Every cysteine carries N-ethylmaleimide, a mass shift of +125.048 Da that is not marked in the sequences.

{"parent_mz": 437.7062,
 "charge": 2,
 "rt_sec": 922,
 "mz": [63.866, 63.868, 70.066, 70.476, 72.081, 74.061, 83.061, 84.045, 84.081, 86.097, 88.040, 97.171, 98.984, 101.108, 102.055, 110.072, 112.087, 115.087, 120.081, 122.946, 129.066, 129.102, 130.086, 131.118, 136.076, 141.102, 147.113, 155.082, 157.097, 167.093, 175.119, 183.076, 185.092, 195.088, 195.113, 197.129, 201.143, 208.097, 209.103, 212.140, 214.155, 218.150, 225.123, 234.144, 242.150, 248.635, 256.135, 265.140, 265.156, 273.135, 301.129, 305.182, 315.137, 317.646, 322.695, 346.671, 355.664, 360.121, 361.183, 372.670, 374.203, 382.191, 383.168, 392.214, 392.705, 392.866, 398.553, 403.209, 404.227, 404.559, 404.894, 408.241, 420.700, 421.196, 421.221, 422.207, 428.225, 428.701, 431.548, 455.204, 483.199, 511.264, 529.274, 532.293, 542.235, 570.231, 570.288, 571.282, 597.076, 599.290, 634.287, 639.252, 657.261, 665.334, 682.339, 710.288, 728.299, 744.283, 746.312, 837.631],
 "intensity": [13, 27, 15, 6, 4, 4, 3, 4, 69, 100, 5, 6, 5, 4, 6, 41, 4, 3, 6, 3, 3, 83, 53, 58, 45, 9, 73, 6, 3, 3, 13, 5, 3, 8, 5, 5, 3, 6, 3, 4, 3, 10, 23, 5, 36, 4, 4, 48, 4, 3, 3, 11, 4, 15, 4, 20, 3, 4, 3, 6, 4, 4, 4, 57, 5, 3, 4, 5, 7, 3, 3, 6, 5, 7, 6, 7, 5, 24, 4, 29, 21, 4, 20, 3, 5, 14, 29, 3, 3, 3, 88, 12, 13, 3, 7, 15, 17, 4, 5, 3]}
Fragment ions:
m/z 147.113: y1 +K
m/z 218.150: y2 +A
m/z 305.182: y3 +S
m/z 392.214: y4 +S
m/z 529.274: y5 +H
m/z 265.140: y5++
m/z 346.671: y6++ +Y
m/z 382.191: y7++ +A
m/z 183.076: b2 +[Gln->pyro-Glu]-QA
m/z 483.199: b4 +YH
m/z 570.231: b5 +S
m/z 657.261: b6 +S
m/z 728.299: b7 +A
m/z 129.102: y1-H2O
m/z 130.086: y1-NH3
m/z 374.203: y4-H2O
m/z 511.264: y5-H2O
m/z 256.135: y5-H2O++
m/z 639.252: b6-H2O
m/z 710.288: b7-H2O
m/z 84.045: a1
m/z 155.082: a2
m/z 455.204: a4
m/z 542.235: a5
m/z 428.701: precursor-H2O++
m/z 383.168: int(HSSA)
m/z 84.081: K-NH3 immonium
m/z 101.108: K immonium
m/z 110.072: H immonium
m/z 136.076: Y immonium
Candidate: [Gln->pyro-Glu]-QAYHSSAK
Estimated confidence: 99%
Not ruled out: none in contention
PTMs: cyclisation to pyroglutamate on the N-terminus
Elemental formula: C38H55N11O13
Calculated monoisotopic mass: 873.3981 Da
Bonds covered: 7 of 7
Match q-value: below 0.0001
From protein: Cullin-associated NEDD8-dissociated protein 1 (Cand1, Q9VKY2)
Precursor neutral mass: 873.398 Da
Order taken from the database: none

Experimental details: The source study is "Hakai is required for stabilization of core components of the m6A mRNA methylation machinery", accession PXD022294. Sample species: Drosophila melanogaster. Digestion enzyme: trypsin. Spectra were recorded on Q Exactive Plus using HCD fragmentation.